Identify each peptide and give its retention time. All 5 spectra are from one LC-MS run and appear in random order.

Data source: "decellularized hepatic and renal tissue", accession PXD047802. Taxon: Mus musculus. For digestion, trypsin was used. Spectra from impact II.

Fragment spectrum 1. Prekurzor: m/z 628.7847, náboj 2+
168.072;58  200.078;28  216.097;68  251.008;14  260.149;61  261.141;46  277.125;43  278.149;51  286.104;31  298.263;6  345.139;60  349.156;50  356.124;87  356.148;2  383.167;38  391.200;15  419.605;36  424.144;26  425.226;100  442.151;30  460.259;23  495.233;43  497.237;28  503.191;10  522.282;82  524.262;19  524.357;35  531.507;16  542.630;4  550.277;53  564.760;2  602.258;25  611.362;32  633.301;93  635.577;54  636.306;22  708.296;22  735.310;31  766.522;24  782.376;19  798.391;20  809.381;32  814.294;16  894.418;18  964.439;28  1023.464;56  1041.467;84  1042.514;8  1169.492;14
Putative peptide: SQENFEPFMK
Chance of being right: 99%
Close rivals: -
Marked peaks: 425.226 = y3; 633.301 = y5-H2O; 1041.467 = y8; 522.282 = y4; 216.097 = b2; 345.139 = b3; 1023.464 = y8-H2O; 278.149 = y2; 442.151 = b4-NH3; 798.391 = y6; 894.418 = y7-H2O
tR = 50.8 min

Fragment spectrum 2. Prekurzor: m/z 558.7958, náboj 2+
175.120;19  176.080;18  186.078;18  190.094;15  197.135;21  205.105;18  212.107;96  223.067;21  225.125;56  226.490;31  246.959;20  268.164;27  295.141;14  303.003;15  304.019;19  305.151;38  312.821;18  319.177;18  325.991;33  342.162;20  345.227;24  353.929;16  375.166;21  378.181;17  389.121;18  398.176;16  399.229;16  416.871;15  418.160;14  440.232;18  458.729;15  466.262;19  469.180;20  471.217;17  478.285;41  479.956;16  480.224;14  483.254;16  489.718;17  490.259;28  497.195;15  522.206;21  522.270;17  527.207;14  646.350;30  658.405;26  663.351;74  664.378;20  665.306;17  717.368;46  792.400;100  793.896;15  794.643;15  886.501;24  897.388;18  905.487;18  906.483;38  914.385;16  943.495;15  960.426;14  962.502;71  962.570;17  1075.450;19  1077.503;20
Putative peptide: GPGIEGQGVFR
Chance of being right: 99%
Close rivals: -
Marked peaks: 792.400 = y7; 212.107 = b3; 663.351 = y6; 962.502 = y9; 478.285 = y4; 268.164 = internal PGI; 175.120 = y1; 905.487 = y8
tR = 40.8 min

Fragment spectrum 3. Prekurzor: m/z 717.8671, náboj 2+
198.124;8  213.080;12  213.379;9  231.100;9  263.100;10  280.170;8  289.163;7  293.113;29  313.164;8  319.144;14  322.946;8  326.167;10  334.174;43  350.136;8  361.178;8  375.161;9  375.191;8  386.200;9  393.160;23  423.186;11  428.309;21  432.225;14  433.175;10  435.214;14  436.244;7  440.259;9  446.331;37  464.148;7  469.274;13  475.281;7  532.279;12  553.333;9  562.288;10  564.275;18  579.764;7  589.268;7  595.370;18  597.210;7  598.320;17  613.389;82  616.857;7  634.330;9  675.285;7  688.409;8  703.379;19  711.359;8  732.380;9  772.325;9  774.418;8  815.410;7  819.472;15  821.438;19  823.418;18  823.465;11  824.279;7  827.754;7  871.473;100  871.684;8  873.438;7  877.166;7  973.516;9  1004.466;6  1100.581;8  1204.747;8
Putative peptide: GIYETPAGTILYH
Chance of being right: 99%
Close rivals: -
Marked peaks: 871.473 = y8; 334.174 = b3; 703.379 = y6; 564.275 = b5; 319.144 = y2; 432.225 = y3; 553.333 = internal PAGTIL; 774.418 = y7; 436.244 = y8^2
tR = 94.5 min

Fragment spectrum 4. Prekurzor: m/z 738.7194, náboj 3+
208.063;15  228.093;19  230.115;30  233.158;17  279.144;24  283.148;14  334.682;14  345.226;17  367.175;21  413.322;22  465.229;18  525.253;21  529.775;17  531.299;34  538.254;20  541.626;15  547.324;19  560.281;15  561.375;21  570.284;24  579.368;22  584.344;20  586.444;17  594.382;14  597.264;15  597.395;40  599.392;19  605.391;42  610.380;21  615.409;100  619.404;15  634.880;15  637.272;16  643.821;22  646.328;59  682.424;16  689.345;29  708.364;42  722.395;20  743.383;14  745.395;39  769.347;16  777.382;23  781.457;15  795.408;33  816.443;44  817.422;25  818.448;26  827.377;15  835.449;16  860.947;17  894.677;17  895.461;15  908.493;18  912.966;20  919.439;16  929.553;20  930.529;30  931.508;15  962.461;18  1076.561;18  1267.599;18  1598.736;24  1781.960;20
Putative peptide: VVHDSGLSLTEM(ox)IAVDWIGR
Chance of being right: 90%
Close rivals: -
Marked peaks: 646.328 = y5; 816.443 = y7; 708.364 = b7; 745.395 = y6; 531.299 = y4; 795.408 = b8; 777.382 = b8-H2O; 538.254 = b5; 1267.599 = b12-H2O; 908.493 = b9; 1076.561 = y9; 529.775 = y9-H2O^2; 345.226 = y3
tR = 103.9 min

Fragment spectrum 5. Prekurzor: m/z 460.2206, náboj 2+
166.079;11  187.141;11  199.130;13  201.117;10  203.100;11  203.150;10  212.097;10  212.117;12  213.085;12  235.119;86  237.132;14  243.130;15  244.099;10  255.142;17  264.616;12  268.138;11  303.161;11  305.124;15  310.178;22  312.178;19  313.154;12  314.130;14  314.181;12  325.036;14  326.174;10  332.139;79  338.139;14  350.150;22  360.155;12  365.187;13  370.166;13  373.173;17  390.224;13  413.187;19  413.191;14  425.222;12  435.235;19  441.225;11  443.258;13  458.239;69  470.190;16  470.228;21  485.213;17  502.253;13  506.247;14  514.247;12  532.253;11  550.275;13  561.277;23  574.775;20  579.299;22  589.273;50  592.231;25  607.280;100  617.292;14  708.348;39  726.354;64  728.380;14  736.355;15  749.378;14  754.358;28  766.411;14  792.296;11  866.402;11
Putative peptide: HPDLSGFF
Chance of being right: 90%
Close rivals: -
Marked peaks: 607.280 = b6; 235.119 = b2; 332.139 = b3-H2O; 726.354 = a7; 589.273 = b6-H2O; 754.358 = b7; 350.150 = b3; 470.228 = internal PDLSG; 373.173 = internal DLSG; 736.355 = b7-H2O; 617.292 = internal PDLSGF; 313.154 = y2; 532.253 = b5-H2O
tR = 99.2 min